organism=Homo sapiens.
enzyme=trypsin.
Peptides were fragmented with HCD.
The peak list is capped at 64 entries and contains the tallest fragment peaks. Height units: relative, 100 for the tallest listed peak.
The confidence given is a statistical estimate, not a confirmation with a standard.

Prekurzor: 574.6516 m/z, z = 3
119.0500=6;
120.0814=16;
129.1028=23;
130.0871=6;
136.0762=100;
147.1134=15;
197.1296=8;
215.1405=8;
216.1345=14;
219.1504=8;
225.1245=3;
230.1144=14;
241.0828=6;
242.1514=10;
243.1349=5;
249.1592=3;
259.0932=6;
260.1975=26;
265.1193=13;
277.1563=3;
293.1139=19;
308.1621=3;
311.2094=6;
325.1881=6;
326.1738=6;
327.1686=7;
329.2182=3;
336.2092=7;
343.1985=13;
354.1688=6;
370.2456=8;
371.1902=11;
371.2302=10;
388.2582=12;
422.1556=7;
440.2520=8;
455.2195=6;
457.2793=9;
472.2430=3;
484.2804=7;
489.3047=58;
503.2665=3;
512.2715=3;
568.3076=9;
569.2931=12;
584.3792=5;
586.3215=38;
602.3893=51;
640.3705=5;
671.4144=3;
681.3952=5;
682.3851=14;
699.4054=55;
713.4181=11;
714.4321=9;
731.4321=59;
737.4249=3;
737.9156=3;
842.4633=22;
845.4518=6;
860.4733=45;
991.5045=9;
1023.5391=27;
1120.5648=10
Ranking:
1. SKLQEIYQ[+0.9840]ELTQLK (confidence 99%)
Monoisotopic mass: 1720.9247 Da
Precursor mass error: +4.8 ppm
Intensity explained: 90%
Bond coverage: 12 of 13
Residues the ladder does not order: S1-K2
Peak assignments:
- y1, 147.1134
- y2, 260.1975
- y3, 388.2582
- y4, 489.3047
- y5, 602.3893
- y6, 731.4321
- y7, 860.4733
- y8, 1023.5391
- y8(2+), 512.2715
- b2, 216.1345
- b3, 329.2182
- b4, 457.2793
- b5, 586.3215
- b6, 699.4054
- b8, 991.5045
- b9, 1120.5648
- y1-18, 129.1028
- y1-17, 130.0871
- y3-18, 370.2456
- y3-17, 371.2302
- y5-18, 584.3792
- y6-18, 713.4181
- y7-18, 842.4633
- y8-18(2+), 503.2665
- b3-18, 311.2094
- b4-17, 440.2520
- b5-18, 568.3076
- b5-17, 569.2931
- b6-18, 681.3952
- b6-17, 682.3851
- b7-17, 845.4518
- a6, 671.4144
- internal LT-18, 197.1296
- internal LT, 215.1405
- internal EI-18, 225.1245
- internal TQ, 230.1144
- internal Q[+0.9840]E-18, 241.0828
- internal LQ, 242.1514
- internal EI, 243.1349
- internal IY-28, 249.1592
- internal Q[+0.9840]E, 259.0932
- internal YQ[+0.9840]-28, 265.1193
- internal IY, 277.1563
- internal YQ[+0.9840], 293.1139
- internal LTQ-18, 325.1881
- internal LTQ, 343.1985
- internal YQ[+0.9840]E, 422.1556
- internal ELTQ, 472.2430
- internal LQEI, 484.2804
- immonium Y, 136.0762